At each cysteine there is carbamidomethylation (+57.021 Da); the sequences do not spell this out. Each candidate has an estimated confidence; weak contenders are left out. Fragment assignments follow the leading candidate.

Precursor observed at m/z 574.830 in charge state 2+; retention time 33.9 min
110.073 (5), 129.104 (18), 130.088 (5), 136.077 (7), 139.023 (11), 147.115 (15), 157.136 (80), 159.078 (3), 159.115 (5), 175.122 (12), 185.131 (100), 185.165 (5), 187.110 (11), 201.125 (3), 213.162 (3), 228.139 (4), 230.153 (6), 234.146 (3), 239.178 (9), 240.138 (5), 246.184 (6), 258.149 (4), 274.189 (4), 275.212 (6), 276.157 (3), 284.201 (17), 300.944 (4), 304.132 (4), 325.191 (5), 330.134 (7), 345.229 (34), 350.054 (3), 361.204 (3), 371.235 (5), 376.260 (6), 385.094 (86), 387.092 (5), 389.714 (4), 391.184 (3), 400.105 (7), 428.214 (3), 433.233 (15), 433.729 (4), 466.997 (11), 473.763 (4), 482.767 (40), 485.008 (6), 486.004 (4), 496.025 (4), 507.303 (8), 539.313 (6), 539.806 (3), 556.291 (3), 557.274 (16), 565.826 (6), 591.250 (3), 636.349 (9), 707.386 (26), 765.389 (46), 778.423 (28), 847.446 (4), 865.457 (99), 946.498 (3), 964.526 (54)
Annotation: 147.115 is y(1) +K, 275.212 is y(2) +K, 376.260 is y(3) +T, 507.303 is y(4) +M, 636.349 is y(5) +E, 707.386 is y(6) +A, 778.423 is y(7) +A, 389.714 is y(7)++, 865.457 is y(8) +S, 433.233 is y(8)++, 964.526 is y(9) +V, 482.767 is y(9)++, 539.313 is y(10)++ +L, 185.131 is b(2) +AL, 284.201 is b(3) +V, 371.235 is b(4) +S, 129.104 is y(1)-H2O, 130.088 is y(1)-NH3, 847.446 is y(8)-H2O, 473.763 is y(9)-H2O++, 157.136 is a(2), 565.826 is precursor-H2O++, 159.078 is internal-SA, 159.115 is internal-VS-CO, 187.110 is internal-VS, 213.162 is internal-LV, 230.153 is internal-TK, 240.138 is internal-VSA-H2O, 258.149 is internal-VSA
Sequence: ALVSAAEMTKK [confident, 99%]
PTMs: none; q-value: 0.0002; Neutral mass: 1147.645 Da

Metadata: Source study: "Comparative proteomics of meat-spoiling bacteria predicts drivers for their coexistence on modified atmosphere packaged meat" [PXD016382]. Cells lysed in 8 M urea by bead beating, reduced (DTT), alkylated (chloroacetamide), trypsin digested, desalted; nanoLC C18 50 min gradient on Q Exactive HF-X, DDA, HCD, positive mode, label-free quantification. Recorded for this sample: material: bacterial cells; medium: meat simulation medium; time: exponential growth phase. Cleaved with trypsin. Instrument = Q Exactive HF-X; fragmentation = HCD.